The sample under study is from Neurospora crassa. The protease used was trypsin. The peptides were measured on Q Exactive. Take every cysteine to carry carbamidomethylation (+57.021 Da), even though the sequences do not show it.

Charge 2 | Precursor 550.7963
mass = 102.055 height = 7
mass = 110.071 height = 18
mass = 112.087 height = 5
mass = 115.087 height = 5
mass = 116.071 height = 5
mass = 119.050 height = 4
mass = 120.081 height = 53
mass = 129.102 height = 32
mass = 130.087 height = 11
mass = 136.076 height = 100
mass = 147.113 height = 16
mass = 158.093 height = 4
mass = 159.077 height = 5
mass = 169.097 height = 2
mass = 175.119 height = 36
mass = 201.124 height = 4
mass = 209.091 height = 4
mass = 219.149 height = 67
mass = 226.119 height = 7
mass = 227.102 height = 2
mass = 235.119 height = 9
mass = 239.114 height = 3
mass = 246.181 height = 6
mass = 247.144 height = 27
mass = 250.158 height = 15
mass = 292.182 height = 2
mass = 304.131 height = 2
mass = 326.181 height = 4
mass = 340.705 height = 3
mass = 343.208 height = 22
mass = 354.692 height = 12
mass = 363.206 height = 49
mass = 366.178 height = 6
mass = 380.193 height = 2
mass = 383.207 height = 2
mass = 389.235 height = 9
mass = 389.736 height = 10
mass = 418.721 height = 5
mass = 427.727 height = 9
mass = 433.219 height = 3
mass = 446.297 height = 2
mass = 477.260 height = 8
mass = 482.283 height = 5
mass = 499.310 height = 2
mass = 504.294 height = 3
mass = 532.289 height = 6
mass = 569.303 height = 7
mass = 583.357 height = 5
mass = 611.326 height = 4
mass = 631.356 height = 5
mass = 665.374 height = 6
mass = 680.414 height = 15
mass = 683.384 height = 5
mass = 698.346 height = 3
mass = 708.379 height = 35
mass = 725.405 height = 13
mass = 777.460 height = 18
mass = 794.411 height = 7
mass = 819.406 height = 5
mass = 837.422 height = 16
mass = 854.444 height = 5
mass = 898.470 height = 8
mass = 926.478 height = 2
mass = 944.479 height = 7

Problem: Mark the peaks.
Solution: y1 +R at 175.119; y3 +PA at 343.208; y4 +R at 499.310; y4++ at 250.158; y6 +PE at 725.405; y6++ at 363.206; y7 +E at 854.444; y7++ at 427.727; y8++ +V at 477.260; b2 +FV at 247.144; b8 at 926.478; y1-NH3 at 158.093; y3-NH3 at 326.181; y4-NH3 at 482.283; y5-NH3 at 611.326; y6-NH3 at 708.379; y6-NH3++ at 354.692; y7-H2O++ at 418.721; b7-H2O at 837.422; a2 at 219.149; internal PA at 169.097; internal EP-H2O at 209.091; internal EP at 227.102; imm(E) at 102.055; imm(R-NH3) at 112.087; imm(F) at 120.081

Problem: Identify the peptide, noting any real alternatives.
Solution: FVEPERPAR - 99%

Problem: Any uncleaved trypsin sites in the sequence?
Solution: None.

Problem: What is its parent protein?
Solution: Hyaluronan/mRNA-binding protein domain-containing protein (NCU00225, Q7RZY6), residues 254 to 262.

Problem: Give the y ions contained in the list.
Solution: y1, y3, y4, y6, y7 and y8.

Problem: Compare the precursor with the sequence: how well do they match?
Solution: Calculated m/z: 550.7960; error: +0.5 ppm.